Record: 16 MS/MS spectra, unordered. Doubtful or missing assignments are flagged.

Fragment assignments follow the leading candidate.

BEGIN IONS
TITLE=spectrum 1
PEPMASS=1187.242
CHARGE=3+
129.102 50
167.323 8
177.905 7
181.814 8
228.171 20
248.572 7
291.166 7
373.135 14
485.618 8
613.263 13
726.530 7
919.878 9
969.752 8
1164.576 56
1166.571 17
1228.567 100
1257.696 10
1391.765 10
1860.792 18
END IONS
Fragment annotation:
y10	1228.567
y10-CH4SO	1164.576
b17-H2O	1860.792
b21++	1166.571
int EGAD	373.135
Interpretation: MEALREAQSDVEEGADFLIVKPSLSYM(ox)DIMR
Confidence: 0.30
Lower-ranked matches: MEALREAQSDVEEGADFLIVKPSLSYMDIM(ox)R [0.30]; other [0.40]

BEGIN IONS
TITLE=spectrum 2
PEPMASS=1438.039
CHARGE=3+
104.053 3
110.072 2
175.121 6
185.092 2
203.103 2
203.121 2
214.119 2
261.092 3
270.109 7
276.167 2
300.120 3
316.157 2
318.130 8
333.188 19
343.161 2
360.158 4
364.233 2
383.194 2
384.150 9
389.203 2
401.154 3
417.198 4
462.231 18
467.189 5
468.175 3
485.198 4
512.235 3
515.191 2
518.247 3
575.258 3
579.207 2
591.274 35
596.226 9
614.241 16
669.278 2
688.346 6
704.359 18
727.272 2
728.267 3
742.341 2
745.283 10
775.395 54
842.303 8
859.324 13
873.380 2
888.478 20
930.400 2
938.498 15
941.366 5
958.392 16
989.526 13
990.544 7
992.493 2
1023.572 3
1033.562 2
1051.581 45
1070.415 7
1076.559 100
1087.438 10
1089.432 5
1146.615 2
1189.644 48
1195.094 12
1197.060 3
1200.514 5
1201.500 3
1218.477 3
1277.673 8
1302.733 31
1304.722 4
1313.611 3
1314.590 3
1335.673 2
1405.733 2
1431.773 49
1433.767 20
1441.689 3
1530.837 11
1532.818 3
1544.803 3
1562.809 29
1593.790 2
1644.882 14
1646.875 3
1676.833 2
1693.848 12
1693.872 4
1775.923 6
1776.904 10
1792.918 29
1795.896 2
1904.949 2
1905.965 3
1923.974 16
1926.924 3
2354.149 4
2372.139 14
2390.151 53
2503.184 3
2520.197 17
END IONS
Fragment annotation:
y10	1076.559
y7	775.395
b23-H2O	2390.151
y13	1431.773
y11	1189.644
b10	1051.581
y5	591.274
y12	1302.733
b15	1562.809
b17	1792.918
y8	888.478
b14	1433.767
y3	333.188
y6	704.359
y4	462.231
y23	2520.197
int PGDNTE	614.241
b18	1923.974
b9	938.498
y15	1644.882
y22-NH3	2372.139
y9	989.526
b16	1693.848
y14	1530.837
int PGDN	384.150
b12	1277.673
b3	318.130
int PGD	270.109
y1	175.121
y16	1775.923
b7	688.346
b4	417.198
int PGDNT	485.198
int VEM	360.158
imm M	104.053
b5	518.247
int PEGVE	512.235
b15-H2O	1544.803
int EM	261.092
y23-NH3	2503.184
y17 iso1	1905.965
b3-H2O	300.120
a4	389.203
b10-H2O	1033.562
imm H	110.072
y2	276.167
b2	203.103
int PEGV	383.194
y17	1904.949
b2-H2O	185.092
int IIH	364.233
int NVE	343.161
int NV	214.119
Interpretation: TTDVTGIIHLPEGVEMVMPGDNTEMNVELISTIAIEEGTR
Confidence: 0.99
PTMs: none | Explained intensity: 79%

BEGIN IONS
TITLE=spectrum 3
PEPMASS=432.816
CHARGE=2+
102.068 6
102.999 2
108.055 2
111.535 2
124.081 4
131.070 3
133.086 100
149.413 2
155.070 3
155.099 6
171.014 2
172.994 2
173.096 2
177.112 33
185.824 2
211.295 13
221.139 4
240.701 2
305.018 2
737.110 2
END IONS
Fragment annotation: no ion series assigned
Interpretation: not identified

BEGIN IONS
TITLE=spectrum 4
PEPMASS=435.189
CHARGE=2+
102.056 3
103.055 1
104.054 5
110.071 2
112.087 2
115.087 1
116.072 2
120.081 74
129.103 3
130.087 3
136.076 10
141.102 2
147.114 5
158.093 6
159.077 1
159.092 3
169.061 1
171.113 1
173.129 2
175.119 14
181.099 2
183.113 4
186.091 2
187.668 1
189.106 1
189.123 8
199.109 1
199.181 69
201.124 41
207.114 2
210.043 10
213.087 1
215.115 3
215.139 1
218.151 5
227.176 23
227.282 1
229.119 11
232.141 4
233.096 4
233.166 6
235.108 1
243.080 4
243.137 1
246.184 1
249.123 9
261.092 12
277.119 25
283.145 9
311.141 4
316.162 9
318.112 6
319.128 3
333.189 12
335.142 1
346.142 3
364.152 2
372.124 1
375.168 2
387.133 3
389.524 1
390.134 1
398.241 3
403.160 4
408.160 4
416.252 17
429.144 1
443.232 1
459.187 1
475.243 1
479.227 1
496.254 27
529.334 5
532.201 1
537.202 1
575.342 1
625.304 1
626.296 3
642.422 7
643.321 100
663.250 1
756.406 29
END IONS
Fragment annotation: no ion series assigned
Interpretation: no peptide assigned

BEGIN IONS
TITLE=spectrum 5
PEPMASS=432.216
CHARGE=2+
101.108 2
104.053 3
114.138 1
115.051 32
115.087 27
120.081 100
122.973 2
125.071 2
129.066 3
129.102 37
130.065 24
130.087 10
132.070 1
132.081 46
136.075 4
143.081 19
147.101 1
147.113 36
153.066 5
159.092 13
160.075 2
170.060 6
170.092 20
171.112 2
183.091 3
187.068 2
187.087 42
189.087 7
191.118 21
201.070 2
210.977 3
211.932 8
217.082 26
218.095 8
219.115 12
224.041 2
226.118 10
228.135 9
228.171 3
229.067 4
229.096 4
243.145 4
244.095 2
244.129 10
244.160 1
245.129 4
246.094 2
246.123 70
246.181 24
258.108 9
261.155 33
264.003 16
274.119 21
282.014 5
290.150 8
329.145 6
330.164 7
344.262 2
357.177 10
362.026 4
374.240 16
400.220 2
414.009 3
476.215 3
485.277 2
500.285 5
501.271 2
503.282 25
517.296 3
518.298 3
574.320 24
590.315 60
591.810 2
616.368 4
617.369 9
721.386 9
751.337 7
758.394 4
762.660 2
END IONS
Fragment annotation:
a2	246.123
y5	590.315
y1-H2O	129.102
y1	147.113
y2	261.155
y4	503.282
b2	274.119
y3	374.240
imm W	159.092
int ELN	357.177
y1-NH3	130.087
y2-NH3	244.129
int SEL	330.164
y2-H2O	243.145
imm K	101.108
Interpretation: SWSELNK
Confidence: 0.90
PTMs: none | Explained intensity: 36%

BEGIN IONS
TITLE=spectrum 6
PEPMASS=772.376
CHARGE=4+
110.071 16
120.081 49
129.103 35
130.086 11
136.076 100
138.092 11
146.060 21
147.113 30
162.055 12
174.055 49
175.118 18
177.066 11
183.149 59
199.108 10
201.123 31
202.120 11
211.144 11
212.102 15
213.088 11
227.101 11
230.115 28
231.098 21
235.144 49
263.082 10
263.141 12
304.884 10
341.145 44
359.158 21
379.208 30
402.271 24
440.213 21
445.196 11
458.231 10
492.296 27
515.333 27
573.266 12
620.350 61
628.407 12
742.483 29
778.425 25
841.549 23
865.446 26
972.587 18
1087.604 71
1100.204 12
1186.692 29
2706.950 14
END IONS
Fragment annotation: no ion series assigned
Interpretation: no reliable match

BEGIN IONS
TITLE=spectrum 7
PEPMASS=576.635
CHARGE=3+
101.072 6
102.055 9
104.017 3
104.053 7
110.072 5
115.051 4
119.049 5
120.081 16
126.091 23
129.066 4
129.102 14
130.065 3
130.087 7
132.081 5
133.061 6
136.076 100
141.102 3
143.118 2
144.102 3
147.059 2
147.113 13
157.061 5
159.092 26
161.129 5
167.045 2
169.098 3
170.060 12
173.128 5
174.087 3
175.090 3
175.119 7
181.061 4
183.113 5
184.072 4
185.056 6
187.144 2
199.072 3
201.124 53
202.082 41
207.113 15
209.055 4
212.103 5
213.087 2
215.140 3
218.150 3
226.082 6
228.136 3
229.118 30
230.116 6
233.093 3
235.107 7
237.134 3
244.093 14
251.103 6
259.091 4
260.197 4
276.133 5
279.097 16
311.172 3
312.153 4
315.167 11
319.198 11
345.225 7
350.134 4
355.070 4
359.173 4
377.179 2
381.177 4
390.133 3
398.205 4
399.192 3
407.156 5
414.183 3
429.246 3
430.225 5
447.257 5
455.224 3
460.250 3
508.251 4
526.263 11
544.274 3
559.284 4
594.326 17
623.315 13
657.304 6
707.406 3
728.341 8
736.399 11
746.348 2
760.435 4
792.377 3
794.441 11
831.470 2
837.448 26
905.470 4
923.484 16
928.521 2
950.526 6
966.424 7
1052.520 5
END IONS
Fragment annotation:
imm F	120.081
y1-H2O	129.102
y1	147.113
y1-NH3	130.087
imm H	110.072
y2	260.197
y7	760.435
b2	237.134
y8	831.470
y9	928.521
Interpretation: HVNTFGGSPAAC[+71.0371]ALALK
Confidence: 0.65
Lower-ranked matches: other [0.35]

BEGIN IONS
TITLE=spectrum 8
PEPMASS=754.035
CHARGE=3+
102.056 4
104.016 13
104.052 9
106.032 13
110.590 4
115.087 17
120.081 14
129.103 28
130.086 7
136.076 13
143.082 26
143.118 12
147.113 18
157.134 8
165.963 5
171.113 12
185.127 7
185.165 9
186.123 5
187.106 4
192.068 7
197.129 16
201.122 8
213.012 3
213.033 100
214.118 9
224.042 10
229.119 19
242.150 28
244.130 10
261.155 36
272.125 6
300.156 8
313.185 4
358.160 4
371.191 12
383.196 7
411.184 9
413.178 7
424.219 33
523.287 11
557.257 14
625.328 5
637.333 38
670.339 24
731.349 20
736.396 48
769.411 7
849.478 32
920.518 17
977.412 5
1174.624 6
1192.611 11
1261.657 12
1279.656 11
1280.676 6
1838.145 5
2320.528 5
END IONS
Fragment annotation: no ion series assigned
Interpretation: no peptide assigned

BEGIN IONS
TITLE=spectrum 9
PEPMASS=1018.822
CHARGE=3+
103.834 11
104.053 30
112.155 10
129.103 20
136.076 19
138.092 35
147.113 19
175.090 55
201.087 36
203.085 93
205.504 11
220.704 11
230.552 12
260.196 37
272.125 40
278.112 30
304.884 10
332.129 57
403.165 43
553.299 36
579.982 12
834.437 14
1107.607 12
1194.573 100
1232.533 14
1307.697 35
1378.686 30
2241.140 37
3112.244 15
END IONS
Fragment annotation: no ion series assigned
Interpretation: no confident match

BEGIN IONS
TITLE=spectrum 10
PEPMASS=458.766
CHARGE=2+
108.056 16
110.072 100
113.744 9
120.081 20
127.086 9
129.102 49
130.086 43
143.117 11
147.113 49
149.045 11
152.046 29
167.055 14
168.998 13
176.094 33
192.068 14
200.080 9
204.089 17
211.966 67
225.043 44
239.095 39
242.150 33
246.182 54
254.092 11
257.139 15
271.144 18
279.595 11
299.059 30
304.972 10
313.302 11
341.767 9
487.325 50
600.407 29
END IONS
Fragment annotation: no ion series assigned
Interpretation: no reliable match

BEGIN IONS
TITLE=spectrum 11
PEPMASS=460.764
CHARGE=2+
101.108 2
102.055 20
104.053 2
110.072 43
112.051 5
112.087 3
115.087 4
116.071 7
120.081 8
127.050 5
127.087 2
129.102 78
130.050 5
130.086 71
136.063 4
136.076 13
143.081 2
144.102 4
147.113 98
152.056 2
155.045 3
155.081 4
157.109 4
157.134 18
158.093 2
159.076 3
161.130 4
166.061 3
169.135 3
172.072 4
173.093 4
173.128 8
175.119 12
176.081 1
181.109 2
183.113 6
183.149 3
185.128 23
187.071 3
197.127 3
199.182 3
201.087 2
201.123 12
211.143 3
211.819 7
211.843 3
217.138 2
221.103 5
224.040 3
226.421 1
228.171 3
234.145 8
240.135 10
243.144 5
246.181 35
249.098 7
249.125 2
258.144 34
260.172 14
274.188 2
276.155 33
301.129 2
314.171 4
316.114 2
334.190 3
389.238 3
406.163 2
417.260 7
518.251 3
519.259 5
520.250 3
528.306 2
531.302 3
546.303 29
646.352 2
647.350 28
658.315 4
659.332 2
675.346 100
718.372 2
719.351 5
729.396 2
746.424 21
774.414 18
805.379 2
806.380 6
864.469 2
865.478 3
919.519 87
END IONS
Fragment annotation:
b5	675.346
y1	147.113
y1-H2O	129.102
y1-NH3	130.086
y2	246.181
b4	546.303
a5	647.350
a6	746.424
imm E	102.055
b6	774.414
imm F	120.081
b3	417.260
b5-NH3	658.315
y2-H2O	228.171
imm R-NH3	112.087
int FEE	406.163
imm K	101.108
Interpretation: RIFEEVK
Confidence: 0.15
Lower-ranked matches: RLFEEVK [0.15]; other [0.70]

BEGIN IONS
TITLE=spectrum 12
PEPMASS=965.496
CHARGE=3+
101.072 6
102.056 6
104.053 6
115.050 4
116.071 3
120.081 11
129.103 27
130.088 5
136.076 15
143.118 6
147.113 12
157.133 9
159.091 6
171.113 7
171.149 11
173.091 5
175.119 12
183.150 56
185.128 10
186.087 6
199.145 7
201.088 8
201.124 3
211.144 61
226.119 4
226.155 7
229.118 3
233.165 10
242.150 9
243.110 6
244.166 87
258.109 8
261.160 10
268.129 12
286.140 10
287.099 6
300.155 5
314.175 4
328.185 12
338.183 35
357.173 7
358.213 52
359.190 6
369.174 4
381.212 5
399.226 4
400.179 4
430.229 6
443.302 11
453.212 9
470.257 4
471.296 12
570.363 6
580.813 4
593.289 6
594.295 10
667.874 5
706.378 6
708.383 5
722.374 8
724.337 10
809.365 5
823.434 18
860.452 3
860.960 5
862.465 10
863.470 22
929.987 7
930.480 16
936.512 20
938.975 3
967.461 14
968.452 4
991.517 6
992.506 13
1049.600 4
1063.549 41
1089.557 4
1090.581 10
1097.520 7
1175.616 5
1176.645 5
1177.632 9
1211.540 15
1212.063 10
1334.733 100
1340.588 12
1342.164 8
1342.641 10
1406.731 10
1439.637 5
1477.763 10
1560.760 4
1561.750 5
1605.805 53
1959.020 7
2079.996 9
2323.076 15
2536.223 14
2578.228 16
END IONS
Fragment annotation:
y12	1334.733
y8	936.512
y7	823.434
y1	175.119
imm F	120.081
b14++	724.337
y6	722.374
imm Q	101.072
imm E	102.056
imm M	104.053
imm W	159.091
y12++	667.874
b15	1560.760
y9	1049.600
Interpretation: GTGKWTSMQAIDNGIPSTIITESLFAR
Confidence: 0.75
Lower-ranked matches: other [0.25]

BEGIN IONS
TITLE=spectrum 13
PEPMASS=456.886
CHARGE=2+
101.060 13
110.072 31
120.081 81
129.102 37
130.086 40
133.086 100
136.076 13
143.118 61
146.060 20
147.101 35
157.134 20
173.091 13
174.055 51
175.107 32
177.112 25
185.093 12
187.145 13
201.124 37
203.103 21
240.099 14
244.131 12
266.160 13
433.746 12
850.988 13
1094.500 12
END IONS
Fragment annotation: no ion series assigned
Interpretation: not identified

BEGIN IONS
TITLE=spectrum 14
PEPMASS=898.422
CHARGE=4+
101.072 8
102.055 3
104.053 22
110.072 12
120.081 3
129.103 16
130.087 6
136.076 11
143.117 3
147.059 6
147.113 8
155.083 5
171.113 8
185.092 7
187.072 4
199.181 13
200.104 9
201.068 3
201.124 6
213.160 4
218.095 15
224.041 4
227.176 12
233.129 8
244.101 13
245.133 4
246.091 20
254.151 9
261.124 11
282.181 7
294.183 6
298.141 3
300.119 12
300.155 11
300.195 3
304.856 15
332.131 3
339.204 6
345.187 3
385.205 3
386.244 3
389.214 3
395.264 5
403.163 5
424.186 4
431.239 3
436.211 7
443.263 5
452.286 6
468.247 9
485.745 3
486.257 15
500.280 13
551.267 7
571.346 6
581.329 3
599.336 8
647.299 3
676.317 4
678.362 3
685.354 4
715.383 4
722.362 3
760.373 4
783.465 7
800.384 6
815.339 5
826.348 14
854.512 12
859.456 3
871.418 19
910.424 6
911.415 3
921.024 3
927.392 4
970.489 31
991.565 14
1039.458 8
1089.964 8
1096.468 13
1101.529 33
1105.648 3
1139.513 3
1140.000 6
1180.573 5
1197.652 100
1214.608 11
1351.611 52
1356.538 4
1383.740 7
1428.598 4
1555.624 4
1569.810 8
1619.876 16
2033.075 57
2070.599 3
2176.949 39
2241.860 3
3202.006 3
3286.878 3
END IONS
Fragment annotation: no ion series assigned
Interpretation: none found

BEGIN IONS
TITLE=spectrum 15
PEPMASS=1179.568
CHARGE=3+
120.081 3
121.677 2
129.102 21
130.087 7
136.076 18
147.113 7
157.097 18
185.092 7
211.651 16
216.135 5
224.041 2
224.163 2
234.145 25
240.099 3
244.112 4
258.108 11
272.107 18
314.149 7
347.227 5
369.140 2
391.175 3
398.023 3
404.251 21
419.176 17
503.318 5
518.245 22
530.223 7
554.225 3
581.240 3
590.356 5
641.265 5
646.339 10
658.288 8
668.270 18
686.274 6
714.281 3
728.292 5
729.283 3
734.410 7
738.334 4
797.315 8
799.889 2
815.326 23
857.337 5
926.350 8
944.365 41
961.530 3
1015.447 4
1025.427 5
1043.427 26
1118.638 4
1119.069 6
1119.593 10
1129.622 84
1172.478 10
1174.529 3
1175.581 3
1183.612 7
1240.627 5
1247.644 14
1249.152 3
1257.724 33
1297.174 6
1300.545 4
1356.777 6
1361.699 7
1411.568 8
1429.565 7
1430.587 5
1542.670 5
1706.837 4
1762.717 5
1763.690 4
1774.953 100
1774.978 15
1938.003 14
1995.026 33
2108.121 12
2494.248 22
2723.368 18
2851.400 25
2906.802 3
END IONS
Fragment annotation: no ion series assigned
Interpretation: no peptide assigned

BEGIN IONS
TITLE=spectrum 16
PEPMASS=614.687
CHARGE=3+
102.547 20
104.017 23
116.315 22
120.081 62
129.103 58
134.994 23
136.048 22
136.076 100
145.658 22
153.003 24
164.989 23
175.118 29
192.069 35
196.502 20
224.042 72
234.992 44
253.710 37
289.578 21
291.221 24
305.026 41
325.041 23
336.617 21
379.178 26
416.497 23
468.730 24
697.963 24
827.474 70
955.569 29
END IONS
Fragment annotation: no ion series assigned
Interpretation: no reliable match

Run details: The biological source of the sample is Bacillus subtilis subsp. subtilis str. 168. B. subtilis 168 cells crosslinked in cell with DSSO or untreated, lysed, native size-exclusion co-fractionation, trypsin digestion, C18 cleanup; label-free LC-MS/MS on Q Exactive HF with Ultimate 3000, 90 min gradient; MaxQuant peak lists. Proteins were proteolysed with trypsin.